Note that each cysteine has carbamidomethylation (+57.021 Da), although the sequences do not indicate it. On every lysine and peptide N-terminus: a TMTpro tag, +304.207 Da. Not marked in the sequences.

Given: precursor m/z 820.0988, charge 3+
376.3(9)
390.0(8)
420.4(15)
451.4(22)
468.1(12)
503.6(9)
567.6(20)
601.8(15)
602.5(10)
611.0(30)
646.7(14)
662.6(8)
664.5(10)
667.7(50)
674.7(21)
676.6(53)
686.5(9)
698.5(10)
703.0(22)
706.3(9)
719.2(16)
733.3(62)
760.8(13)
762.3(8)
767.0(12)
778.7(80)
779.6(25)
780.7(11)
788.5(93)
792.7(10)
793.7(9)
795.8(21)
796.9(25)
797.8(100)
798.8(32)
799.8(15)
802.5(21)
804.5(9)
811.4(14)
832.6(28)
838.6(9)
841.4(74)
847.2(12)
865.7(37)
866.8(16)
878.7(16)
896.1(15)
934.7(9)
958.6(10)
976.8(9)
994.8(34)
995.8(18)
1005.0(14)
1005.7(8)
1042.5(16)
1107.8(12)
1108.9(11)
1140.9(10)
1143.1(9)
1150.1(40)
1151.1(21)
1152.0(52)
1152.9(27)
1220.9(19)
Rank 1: LSYEHAQSMIESPTEK, 99%
PTMs: only the fixed ones | Error: +1.6 ppm | Share of listed intensity explained: 41% | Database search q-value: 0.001 | Protein: DIS3-like exonuclease 2 (DIS3L2, Q8IYB7) | Position in protein: 492-507 | Organism: Homo sapiens | Order not shown by the fragments: L1-Y3, E4-H5, P13-E15
Assignments: 390.0 y4++; 451.4 y1; 468.1 b5++; 503.6 b6++; 567.6 b7++; 611.0 b8++; 667.7 b9-H2O++; 676.6 b9++; 733.3 b10++; 778.7 y4; 797.8 b11++ or b4; 865.7 y5; 866.8 y5 M+1; 896.1 y13++; 934.7 b5; 976.8 y6-H2O; 994.8 y6; 995.8 y6 M+1; 1005.7 b6; 1107.8 y7

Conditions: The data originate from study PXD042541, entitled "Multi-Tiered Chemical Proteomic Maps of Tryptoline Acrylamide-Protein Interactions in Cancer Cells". The sample derives from Homo sapiens. Digestion protease: trypsin. MS/MS fragmentation: CID. Low-resolution MS/MS; allow 0.5 m/z on fragment masses.